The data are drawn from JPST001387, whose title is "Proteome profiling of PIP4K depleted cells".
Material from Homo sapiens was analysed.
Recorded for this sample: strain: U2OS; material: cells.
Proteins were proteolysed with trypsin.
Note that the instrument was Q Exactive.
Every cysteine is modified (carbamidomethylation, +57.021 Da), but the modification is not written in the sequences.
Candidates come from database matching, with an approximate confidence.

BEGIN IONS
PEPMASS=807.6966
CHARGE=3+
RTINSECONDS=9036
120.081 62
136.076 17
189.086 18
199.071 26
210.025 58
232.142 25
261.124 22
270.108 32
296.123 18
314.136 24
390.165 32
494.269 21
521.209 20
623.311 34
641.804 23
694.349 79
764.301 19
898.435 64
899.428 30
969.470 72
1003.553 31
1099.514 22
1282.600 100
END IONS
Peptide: DTASPYEMMLPSEAGFAEYVGR, probability 90%
Formula: C106H157N25O36S2
Precursor mass error: +0.6 ppm
Measured neutral mass: 2420.068 Da
Assigned peaks: {"232.142": "y2", "494.269": "y4", "623.311": "y5", "694.349": "y6", "898.435": "y8", "969.470": "y9", "1282.600": "y12", "641.804": "y12²⁺", "764.301": "b7", "199.071": "b2-H2O", "270.108": "b3-H2O", "189.086": "a2", "261.124": "int PY", "390.165": "int PYE", "120.081": "imm. F", "136.076": "imm. Y"}